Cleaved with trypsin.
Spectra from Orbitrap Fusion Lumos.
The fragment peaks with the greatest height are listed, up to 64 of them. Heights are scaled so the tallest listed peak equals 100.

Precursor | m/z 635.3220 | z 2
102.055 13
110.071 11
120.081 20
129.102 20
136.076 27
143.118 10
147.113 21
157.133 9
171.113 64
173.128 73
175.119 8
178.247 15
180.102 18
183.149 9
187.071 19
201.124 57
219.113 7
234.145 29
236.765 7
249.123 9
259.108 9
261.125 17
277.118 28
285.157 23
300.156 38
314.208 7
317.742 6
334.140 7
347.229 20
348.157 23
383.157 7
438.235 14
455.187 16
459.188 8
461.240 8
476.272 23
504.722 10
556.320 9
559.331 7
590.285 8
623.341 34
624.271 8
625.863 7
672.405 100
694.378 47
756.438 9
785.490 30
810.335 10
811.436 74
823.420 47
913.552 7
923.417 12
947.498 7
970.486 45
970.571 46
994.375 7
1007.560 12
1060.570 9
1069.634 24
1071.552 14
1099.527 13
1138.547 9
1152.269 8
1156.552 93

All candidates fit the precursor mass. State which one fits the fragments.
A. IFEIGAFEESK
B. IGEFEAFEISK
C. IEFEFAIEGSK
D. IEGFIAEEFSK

IGEFEAFEISK, option B.

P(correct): 0.99
Interpreted peaks: 1156.552 [y10], 171.113 [b2], 694.378 [y6], 823.420 [y7], 970.486 [y8], 300.156 [b3], 623.341 [y5], 234.145 [y2], 476.272 [y4], 348.157 [int. FEA], 147.113 [y1], 347.229 [y3], 120.081 [imm. F], 129.102 [y1-18], 102.055 [imm. E], 1099.527 [y9], 923.417 [b8], 143.118 [a2], 1138.547 [y10-18], 461.240 [int. AFEI], 334.140 [int. GEF]